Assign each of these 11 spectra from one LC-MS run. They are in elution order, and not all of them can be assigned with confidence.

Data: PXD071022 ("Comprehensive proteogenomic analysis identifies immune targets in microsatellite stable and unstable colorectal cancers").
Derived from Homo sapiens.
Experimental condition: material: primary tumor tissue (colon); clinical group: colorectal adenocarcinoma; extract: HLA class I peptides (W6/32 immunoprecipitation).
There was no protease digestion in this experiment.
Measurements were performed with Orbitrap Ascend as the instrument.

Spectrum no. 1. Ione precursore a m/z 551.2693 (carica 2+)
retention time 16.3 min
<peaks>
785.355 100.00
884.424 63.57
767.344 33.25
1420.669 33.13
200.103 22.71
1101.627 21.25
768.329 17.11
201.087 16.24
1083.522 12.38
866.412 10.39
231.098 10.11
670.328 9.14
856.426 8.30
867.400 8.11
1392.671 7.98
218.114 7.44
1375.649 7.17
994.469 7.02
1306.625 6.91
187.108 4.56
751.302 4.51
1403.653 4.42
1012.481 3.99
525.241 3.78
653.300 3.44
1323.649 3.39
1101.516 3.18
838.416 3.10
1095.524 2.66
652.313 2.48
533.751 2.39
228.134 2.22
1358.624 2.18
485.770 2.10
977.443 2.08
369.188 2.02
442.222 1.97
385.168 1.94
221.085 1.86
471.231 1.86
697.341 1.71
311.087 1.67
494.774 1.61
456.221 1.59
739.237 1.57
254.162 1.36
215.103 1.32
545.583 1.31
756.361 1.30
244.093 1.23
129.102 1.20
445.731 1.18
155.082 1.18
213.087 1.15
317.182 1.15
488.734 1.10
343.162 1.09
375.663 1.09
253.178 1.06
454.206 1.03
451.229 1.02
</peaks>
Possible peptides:
* QARDAQDVQA | 99%
Modifications: none
Cleavages seen: 6 of 9
Protein's organism: Homo sapiens
Explained peaks:
m/z 187.108: int. DV-CO
m/z 200.103: b(2)
m/z 201.087: y(2)-NH3
m/z 215.103: int. DV
m/z 218.114: y(2)
m/z 228.134: int. VQ
m/z 244.093: int. QD
m/z 317.182: y(3)
m/z 343.162: int. QDV
m/z 454.206: b(4)-NH3
m/z 471.231: b(4)
m/z 525.241: b(5)-NH3
m/z 652.313: b(6)-H2O
m/z 653.300: b(6)-NH3
m/z 670.328: b(6)
m/z 767.344: b(7)-H2O
m/z 768.329: b(7)-NH3
m/z 785.355: b(7)
m/z 856.426: a(8)
m/z 866.412: b(8)-H2O
m/z 867.400: b(8)-NH3
m/z 884.424: b(8)
m/z 994.469: b(9)-H2O
m/z 1012.481: b(9)

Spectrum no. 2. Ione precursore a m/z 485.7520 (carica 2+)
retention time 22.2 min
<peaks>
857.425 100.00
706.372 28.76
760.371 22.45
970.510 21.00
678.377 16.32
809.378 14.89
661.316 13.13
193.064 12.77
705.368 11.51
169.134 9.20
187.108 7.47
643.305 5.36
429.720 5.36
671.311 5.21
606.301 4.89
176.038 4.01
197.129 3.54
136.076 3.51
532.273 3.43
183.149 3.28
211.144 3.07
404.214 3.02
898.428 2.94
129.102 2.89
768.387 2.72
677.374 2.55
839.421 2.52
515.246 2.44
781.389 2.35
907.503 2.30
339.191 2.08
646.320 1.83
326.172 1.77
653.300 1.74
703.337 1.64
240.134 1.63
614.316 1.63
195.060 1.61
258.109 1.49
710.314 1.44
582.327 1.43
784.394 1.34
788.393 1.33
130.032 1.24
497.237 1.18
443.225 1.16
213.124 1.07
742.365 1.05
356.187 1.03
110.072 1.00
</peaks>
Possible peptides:
* IPGGDRSTPA | 99%
Modifications: none
Cleavages seen: 5 of 9
Protein's organism: Homo sapiens
Explained peaks:
m/z 183.149: a(2)
m/z 187.108: y(2)
m/z 211.144: b(2)
m/z 646.320: y(6)
m/z 703.337: y(7)
m/z 760.371: y(8)
m/z 784.394: b(8)
m/z 857.425: y(9)

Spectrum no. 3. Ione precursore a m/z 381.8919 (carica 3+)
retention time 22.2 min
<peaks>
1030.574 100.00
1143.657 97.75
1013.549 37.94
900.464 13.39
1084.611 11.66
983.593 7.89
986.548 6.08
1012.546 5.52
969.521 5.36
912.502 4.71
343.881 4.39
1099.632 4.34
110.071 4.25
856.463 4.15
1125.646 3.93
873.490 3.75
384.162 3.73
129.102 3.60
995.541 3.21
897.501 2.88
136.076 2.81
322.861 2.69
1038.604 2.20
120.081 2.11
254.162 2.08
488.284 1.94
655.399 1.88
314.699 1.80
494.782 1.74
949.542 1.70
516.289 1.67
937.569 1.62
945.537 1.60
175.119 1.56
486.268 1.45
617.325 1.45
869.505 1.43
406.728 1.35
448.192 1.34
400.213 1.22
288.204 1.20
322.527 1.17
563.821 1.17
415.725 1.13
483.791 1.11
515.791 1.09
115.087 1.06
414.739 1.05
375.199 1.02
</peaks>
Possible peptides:
* ITRREAERL | 99%
Modifications: none
Cleavages seen: 4 of 8
Protein's organism: Homo sapiens
Explained peaks:
m/z 288.204: y(2)
m/z 488.284: y(4)
m/z 515.791: y(8)++
m/z 617.325: y(5)
m/z 856.463: b(7)
m/z 912.502: y(7)-NH3
m/z 995.541: b(8)-NH3
m/z 1013.549: y(8)-NH3
m/z 1030.574: y(8)
m/z 1143.657: prec

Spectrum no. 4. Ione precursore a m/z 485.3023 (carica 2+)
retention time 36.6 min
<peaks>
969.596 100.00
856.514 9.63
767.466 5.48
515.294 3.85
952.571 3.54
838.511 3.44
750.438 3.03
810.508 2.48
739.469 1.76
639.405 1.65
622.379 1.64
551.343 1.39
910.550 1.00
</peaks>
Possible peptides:
* RRAAIAQAL | 90%
Modifications: none
Cleavages seen: 3 of 8
Protein's organism: Homo sapiens
Explained peaks:
m/z 551.343: b(5)-NH3
m/z 622.379: b(6)-NH3
m/z 639.405: b(6)
m/z 739.469: a(7)
m/z 750.438: b(7)-NH3
m/z 767.466: b(7)
m/z 810.508: a(8)
m/z 838.511: b(8)
m/z 969.596: prec

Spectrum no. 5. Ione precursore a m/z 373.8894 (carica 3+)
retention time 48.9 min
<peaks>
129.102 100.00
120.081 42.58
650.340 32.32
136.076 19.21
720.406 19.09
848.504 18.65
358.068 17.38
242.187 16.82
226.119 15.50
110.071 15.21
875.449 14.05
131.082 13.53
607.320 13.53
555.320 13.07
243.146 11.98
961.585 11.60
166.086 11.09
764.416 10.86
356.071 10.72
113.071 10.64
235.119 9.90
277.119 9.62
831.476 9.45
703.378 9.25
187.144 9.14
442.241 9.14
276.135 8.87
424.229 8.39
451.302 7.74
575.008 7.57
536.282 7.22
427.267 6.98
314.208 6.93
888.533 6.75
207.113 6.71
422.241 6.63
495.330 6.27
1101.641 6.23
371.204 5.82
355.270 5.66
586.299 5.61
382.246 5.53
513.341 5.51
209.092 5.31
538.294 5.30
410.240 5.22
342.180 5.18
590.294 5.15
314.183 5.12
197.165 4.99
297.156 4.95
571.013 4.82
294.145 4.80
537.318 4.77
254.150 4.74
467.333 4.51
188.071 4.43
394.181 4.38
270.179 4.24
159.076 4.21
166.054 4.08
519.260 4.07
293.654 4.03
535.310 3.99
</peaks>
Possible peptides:
* GTLKIANKQF | 99%
Modifications: none
Cleavages seen: 8 of 9
Protein's organism: Homo sapiens
Explained peaks:
m/z 120.081: imm. F
m/z 131.082: a(2)
m/z 159.076: b(2)
m/z 166.086: y(1)
m/z 254.150: b(3)-H2O
m/z 276.135: y(2)-H2O
m/z 277.119: y(2)-NH3
m/z 294.145: y(2)
m/z 314.183: int. ANK
m/z 355.270: int. LKI
m/z 371.204: int. NKQ
m/z 382.246: b(4)-H2O
m/z 422.241: y(3)
m/z 427.267: int. KIAN
m/z 442.241: int. ANKQ
m/z 495.330: b(5)-H2O
m/z 513.341: b(5)
m/z 519.260: y(4)-NH3
m/z 536.282: y(4)
m/z 590.294: y(5)-NH3
m/z 607.320: y(5)
m/z 703.378: y(6)-NH3
m/z 720.406: y(6)
m/z 831.476: y(7)-NH3
m/z 848.504: y(7)
m/z 961.585: y(8)

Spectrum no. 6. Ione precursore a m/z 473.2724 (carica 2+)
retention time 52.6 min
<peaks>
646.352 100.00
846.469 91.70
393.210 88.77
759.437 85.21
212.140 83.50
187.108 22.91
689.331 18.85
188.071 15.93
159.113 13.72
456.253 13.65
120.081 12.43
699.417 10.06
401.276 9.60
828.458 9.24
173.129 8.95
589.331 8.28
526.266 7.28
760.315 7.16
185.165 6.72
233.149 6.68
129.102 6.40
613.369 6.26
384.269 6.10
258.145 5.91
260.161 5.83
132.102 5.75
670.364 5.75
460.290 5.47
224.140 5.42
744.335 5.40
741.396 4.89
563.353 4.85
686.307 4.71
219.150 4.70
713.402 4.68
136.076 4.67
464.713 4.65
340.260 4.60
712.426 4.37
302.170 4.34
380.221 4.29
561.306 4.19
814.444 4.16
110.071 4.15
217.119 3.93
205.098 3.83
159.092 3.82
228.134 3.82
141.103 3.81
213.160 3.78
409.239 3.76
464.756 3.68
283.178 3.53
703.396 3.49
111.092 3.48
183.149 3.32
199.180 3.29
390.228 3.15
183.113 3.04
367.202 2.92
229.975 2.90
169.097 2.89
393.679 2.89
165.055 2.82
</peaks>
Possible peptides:
* VSLGERATI | 99%
Modifications: none
Cleavages seen: 7 of 8
Protein's organism: Homo sapiens
Explained peaks:
m/z 132.102: y(1)
m/z 159.113: a(2)
m/z 169.097: b(2)-H2O
m/z 187.108: b(2)
m/z 233.149: y(2)
m/z 258.145: int. SLG
m/z 380.221: y(7)++
m/z 456.253: int. LGER
m/z 460.290: y(4)
m/z 464.756: prec-NH3++
m/z 589.331: y(5)
m/z 646.352: y(6)
m/z 759.437: y(7)
m/z 814.444: b(8)
m/z 828.458: y(8)-H2O
m/z 846.469: y(8)

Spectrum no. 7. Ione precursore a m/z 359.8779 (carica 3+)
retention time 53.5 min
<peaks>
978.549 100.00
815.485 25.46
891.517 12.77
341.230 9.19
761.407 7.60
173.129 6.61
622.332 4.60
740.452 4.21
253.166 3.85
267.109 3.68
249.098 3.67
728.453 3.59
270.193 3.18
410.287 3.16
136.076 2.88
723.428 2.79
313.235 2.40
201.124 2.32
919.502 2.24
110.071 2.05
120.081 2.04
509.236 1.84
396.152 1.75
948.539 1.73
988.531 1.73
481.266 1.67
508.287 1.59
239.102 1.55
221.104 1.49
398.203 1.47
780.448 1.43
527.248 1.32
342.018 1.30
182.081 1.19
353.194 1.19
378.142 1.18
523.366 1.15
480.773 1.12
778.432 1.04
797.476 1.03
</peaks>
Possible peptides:
* VSLRNLRGY | 99%
Modifications: none
Cleavages seen: 7 of 8
Protein's organism: Homo sapiens
Explained peaks:
m/z 136.076: imm. Y
m/z 173.129: int. SL-CO
m/z 182.081: y(1)
m/z 201.124: int. SL
m/z 239.102: y(2)
m/z 270.193: int. LR
m/z 480.773: y(8)-H2O++
m/z 481.266: y(8)-NH3++
m/z 508.287: y(4)
m/z 622.332: y(5)
m/z 761.407: y(6)-NH3
m/z 778.432: y(6)
m/z 891.517: y(7)
m/z 978.549: y(8)

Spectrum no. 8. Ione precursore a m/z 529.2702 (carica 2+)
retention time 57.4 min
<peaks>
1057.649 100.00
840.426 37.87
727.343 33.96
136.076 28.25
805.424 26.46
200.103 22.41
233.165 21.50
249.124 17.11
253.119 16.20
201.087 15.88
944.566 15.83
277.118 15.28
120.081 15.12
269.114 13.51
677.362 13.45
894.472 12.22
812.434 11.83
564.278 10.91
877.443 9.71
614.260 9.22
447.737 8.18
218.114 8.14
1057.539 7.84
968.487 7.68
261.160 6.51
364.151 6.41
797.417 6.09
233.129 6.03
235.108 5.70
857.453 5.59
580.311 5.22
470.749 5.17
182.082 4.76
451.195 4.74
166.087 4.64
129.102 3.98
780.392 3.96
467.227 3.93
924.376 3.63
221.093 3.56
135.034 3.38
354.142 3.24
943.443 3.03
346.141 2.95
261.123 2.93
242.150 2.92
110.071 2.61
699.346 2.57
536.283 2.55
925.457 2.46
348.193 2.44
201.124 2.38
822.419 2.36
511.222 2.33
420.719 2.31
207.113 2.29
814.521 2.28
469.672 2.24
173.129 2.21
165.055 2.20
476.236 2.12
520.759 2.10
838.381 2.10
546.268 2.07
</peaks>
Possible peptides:
* YPSEHLIQA | 99%
Modifications: none
Cleavages seen: 6 of 8
Protein's organism: Homo sapiens
Explained peaks:
m/z 110.071: imm. H
m/z 136.076: imm. Y
m/z 200.103: y(2)-H2O
m/z 201.087: y(2)-NH3
m/z 218.114: y(2)
m/z 233.129: a(2)
m/z 261.123: b(2)
m/z 354.142: int. SEH
m/z 420.719: b(7)++
m/z 447.737: y(8)++
m/z 451.195: int. PSEH
m/z 467.227: int. SEHL
m/z 476.236: b(8)-NH3++
m/z 520.759: prec-NH3++
m/z 564.278: int. PSEHL
m/z 614.260: b(5)
m/z 677.362: int. PSEHLI
m/z 699.346: a(6)
m/z 727.343: b(6)
m/z 780.392: y(7)-NH3
m/z 797.417: y(7)
m/z 812.434: a(7)
m/z 822.419: b(7)-H2O
m/z 840.426: b(7)
m/z 877.443: y(8)-NH3
m/z 894.472: y(8)
m/z 968.487: b(8)
m/z 1057.539: prec

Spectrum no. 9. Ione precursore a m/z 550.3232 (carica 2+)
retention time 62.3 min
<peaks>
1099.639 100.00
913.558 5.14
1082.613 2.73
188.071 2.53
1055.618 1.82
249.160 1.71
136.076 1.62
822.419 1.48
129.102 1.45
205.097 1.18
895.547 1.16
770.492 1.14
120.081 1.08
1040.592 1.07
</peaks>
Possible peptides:
* RARLPVTTW | 60%
Explained peaks:
m/z 205.097: y(1)
m/z 895.547: b(8)
m/z 1099.639: prec

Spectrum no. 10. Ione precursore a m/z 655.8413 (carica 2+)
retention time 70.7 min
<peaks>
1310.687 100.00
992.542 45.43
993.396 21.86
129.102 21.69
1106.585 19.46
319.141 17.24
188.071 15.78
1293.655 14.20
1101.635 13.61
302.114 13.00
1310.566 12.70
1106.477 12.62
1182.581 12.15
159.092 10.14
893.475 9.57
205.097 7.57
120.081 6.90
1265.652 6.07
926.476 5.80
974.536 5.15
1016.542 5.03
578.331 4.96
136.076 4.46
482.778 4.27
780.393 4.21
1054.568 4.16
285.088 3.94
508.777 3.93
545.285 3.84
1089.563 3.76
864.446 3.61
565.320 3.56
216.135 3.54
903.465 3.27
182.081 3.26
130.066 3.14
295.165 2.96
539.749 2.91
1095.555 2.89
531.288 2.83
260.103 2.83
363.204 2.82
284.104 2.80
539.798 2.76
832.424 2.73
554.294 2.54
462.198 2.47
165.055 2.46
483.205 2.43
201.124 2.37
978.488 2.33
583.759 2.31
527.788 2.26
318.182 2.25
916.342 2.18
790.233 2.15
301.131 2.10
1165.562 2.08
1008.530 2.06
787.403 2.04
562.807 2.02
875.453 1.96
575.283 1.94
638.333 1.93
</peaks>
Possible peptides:
* KSFSKSDLVNW | 99%
Modifications: none
Cleavages seen: 8 of 10
Protein's organism: Homo sapiens
Explained peaks:
m/z 120.081: imm. F
m/z 159.092: imm. W
m/z 205.097: y(1)
m/z 216.135: b(2)
m/z 301.131: y(2)-H2O
m/z 302.114: y(2)-NH3
m/z 319.141: y(2)
m/z 363.204: b(3)
m/z 531.288: y(4)
m/z 545.285: b(10)-NH3++
m/z 578.331: b(5)
m/z 780.393: b(7)
m/z 893.475: b(8)
m/z 974.536: b(9)-H2O
m/z 992.542: b(9)
m/z 1089.563: b(10)-NH3
m/z 1095.555: y(9)
m/z 1106.585: b(10)
m/z 1165.562: y(10)-NH3
m/z 1182.581: y(10)

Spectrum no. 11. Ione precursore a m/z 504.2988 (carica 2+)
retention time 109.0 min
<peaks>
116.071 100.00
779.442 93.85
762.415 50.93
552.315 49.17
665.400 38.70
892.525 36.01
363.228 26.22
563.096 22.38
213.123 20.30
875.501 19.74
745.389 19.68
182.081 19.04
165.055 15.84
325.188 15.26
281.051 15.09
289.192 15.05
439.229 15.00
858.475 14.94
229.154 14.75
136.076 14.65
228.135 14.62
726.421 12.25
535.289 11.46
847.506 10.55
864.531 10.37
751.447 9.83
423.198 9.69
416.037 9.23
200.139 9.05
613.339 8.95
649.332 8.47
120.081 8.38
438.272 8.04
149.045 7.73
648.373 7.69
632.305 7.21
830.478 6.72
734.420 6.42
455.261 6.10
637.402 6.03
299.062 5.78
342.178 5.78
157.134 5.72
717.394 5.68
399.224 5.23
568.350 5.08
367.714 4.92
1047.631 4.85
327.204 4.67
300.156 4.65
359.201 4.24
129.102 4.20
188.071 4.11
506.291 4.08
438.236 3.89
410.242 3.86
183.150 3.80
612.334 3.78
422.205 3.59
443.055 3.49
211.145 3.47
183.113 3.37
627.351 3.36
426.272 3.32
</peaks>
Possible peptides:
* LPNLNLNLP | 95%
Modifications: none
Cleavages seen: 7 of 8
Protein's organism: Homo sapiens
Explained peaks:
m/z 116.071: y(1)
m/z 183.150: a(2)
m/z 200.139: int. NL-CO
m/z 211.145: b(2)
m/z 228.135: int. NL
m/z 229.154: y(2)
m/z 325.188: b(3)
m/z 342.178: int. NLN
m/z 438.272: b(4)
m/z 439.229: int. PNLN
m/z 455.261: int. NLNL
m/z 535.289: b(5)-NH3
m/z 552.315: b(5)
m/z 637.402: a(6)
m/z 648.373: b(6)-NH3
m/z 665.400: b(6)
m/z 751.447: a(7)
m/z 762.415: b(7)-NH3
m/z 779.442: b(7)
m/z 864.531: a(8)
m/z 875.501: b(8)-NH3
m/z 892.525: b(8)